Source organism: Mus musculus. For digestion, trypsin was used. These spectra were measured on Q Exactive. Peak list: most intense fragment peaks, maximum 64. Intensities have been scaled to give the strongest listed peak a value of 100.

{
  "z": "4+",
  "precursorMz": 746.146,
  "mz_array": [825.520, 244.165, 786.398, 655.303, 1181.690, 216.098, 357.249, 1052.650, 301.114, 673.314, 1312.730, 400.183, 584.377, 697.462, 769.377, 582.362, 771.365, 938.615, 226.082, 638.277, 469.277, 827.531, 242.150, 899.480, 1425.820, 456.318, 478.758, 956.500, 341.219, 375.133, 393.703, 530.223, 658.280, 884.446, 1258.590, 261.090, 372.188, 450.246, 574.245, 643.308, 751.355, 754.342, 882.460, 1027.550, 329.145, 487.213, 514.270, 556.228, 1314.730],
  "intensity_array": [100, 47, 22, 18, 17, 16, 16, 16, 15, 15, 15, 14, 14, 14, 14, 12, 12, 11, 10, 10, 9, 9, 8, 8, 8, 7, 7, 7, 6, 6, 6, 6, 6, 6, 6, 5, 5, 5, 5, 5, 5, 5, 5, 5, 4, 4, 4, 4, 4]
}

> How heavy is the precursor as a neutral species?
Using (m/z − 1.00728) × 4, the mass is 2980.555 Da.

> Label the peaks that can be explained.
244.165 → y2+
357.249 → y3+
456.318 → y4+
584.377 → y5+
697.462 → y6+
825.520 → y8+
938.615 → y9+
1052.650 → y10+
1181.690 → y11+
1312.730 → y12+
1425.820 → y13+
301.114 → b3+
400.183 → b4+
487.213 → b5+
574.245 → b6+
673.314 → b7+
786.398 → b8+
899.480 → b9+
956.500 → b10+
1027.550 → b11+
226.082 → b2-H2O+
655.303 → b7-H2O+
769.377 → b8-NH3+
882.460 → b9-NH3+
216.098 → a2+
372.188 → a4+
242.150 → internal QL
261.090 → internal ME
329.145 → internal AEQ
341.219 → internal IQV
375.133 → internal MEN

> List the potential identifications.
NEGVSSVLLGASNAEQLMENIGAIQVLPK
Estimated probability: 99%

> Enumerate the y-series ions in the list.
y2, y3, y4, y5, y6, y8, y9, y10, y11, y12 and y13.